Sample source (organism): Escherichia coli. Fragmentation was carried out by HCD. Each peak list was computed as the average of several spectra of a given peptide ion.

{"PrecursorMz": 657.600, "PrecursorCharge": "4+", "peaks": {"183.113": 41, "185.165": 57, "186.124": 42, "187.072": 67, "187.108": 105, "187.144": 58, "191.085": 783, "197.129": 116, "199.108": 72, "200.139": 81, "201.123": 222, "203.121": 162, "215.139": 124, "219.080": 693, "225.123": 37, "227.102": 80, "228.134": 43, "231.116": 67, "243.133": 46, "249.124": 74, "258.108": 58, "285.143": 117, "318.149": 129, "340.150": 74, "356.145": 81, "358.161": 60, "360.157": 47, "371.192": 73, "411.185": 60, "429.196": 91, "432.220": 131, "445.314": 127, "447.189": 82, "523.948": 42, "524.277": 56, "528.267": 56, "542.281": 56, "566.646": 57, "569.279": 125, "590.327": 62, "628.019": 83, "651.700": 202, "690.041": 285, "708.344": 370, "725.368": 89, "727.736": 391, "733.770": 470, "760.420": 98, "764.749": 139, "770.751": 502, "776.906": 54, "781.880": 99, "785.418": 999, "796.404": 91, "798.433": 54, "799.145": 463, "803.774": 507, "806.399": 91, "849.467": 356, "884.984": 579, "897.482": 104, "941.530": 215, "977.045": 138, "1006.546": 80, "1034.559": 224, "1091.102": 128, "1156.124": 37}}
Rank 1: SMVELDALAKPYRFPLAGVHGAER (confidence 0.99)
PTMs: none
Chemical formula: C118H187N33O33S
Calculated mass: 2626.3690 Da
Intensity explained: 75%
Source protein: Trehalose-6-phosphate phosphatase (otsB, P31678)
Location: 63-86
Residues the ladder does not order: S1-M2, P11-F14, P15-L16, G18-V19, G21-R24
Annotation: 432.220 y4, 569.279 y5, 285.143 y5^2+, 725.368 y7, 796.404 y8, 1006.546 y10, 785.418 y14^2+, 523.948 y14^3+, 849.467 y15^2+, 566.646 y15^3+, 884.984 y16^2+, 590.327 y16^3+, 941.530 y17^2+, 628.019 y17^3+, 977.045 y18^2+, 651.700 y18^3+, 1034.559 y19^2+, 690.041 y19^3+, 1091.102 y20^2+, 727.736 y20^3+, 770.751 y21^3+, 803.774 y22^3+, 219.080 b2, 318.149 b3, 447.189 b4, 708.344 y7-NH3, 776.906 y14-NH3^2+, 191.085 a2, 187.072 DA internal, 200.139 AK internal, 203.121 MV-CO internal, 215.139 EL-CO internal, 225.123 EL-H2O internal, 228.134 AGV internal, 231.116 MV internal, 243.133 EL internal, 258.108 GAE internal, 340.150 ELD-H2O internal, 358.161 ELD internal, 360.157 MVE internal, 371.192 DALA internal, 429.196 ELDA internal, 524.277 y14^3+ isotope